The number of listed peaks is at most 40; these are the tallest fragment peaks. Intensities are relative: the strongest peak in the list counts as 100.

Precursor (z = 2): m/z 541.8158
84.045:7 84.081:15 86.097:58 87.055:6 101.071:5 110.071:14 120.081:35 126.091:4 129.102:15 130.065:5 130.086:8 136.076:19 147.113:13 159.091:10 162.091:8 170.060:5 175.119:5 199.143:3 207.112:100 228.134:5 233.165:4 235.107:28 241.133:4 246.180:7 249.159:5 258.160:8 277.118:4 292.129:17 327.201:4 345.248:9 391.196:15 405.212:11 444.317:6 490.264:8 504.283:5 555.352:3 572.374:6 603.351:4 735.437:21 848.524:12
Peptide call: SFIYQVVVK
Confidence in the match: confident, 99%
Formula: C53H83N11O13
Bonds covered: 7 of 8
Measured neutral mass: 1081.617 Da
Residues whose order the peaks leave open: S1-F2
Interpreted peaks:
y1	147.113
y2	246.180
y3	345.248
y4	444.317
y5	572.374
y6	735.437
y7	848.524
b2	235.107
y1-H2O	129.102
y1-NH3	130.086
y5-NH3	555.352
a2	207.112
internal VV	199.143
internal QV	228.134
internal YQ	292.129
internal QVV	327.201
internal YQV	391.196
internal IYQ	405.212
internal YQVV	490.264
internal IYQV	504.283
imm(Q-NH3)	84.045
imm(K-NH3)	84.081
imm(L/I)	86.097
imm(Q)	101.071
imm(F)	120.081
imm(Y)	136.076

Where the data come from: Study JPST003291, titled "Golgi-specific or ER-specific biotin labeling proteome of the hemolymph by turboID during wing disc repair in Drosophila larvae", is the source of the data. Sampled organism(s): Drosophila melanogaster. The sample: material: larval hemolymph; genotype: fat body Mgat2-V5-TurboID (Golgi-targeted); treatment: wing disc ablation. Cleaved with trypsin. For these measurements the instrument was Q Exactive and fragmentation was done by HCD.